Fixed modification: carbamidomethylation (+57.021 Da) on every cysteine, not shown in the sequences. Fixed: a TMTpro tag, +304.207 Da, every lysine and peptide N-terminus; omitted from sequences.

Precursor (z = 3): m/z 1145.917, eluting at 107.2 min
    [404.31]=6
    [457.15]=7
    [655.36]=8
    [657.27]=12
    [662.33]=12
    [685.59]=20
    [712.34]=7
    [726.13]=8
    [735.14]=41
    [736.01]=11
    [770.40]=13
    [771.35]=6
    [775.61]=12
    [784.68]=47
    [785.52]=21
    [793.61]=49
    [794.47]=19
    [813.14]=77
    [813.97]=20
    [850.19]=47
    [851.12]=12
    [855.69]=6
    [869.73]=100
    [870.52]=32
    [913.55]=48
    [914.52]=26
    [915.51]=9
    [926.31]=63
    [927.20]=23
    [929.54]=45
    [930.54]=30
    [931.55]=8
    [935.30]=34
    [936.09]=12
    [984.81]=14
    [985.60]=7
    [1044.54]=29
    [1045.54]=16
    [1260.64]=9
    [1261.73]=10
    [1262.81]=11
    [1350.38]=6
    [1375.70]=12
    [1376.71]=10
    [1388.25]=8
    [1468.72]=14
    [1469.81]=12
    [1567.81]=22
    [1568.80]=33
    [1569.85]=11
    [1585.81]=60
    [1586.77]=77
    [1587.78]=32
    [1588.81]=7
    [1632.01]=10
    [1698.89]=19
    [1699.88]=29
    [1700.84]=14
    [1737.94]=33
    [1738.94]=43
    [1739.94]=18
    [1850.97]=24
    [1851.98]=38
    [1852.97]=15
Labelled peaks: [(662.33, "y_5"), (929.54, "y_8"), (1044.54, "y_9"), (1260.64, "y_11"), (1375.70, "y_12"), (1585.81, "y_14"), (793.61, "y_14^2"), (1698.89, "y_15"), (850.19, "y_15^2"), (935.30, "y_17^2"), (984.81, "y_18^2"), (404.31, "b_1"), (913.55, "b_5"), (457.15, "b_5^2"), (685.59, "b_9^2"), (1468.72, "b_10"), (735.14, "b_10^2"), (1567.81, "b_11"), (813.14, "b_12^2"), (1737.94, "b_13"), (869.73, "b_13^2"), (926.31, "b_14^2"), (775.61, "y_6 or b_11-H2O^2"), (784.68, "b_11^2 or y_14-H2O^2"), (1850.97, "b_14 or y_17-H2O"), (914.52, "b_5 13C"), (930.54, "y_8 13C"), (1045.54, "y_9 13C"), (1376.71, "y_12 13C"), (1469.81, "b_10 13C"), (1738.94, "b_13 13C")]
Peptide call: VSFFQPDDEVVGILPLDSEDPGLCEVVR
Conf.: good, 90%
Elemental formula: C147[13C]7H240N34[15N]2O50S; Monoisotopic mass: 3434.7240 Da; Matched intensity: 64%; Cleavages seen: 13 of 27; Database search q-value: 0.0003; Protein: Quinone oxidoreductase-like protein 1 (CRYZL1, O95825); Position in protein: 77-104; Organism: Homo sapiens

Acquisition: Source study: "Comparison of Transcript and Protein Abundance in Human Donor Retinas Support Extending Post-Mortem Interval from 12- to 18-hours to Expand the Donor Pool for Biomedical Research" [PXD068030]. The sample derives from Homo sapiens. The digest was prepared with trypsin. Peptides were fragmented with CID and the spectra were recorded on Orbitrap Eclipse. Fragment masses are of low resolution, good to about 0.5 m/z.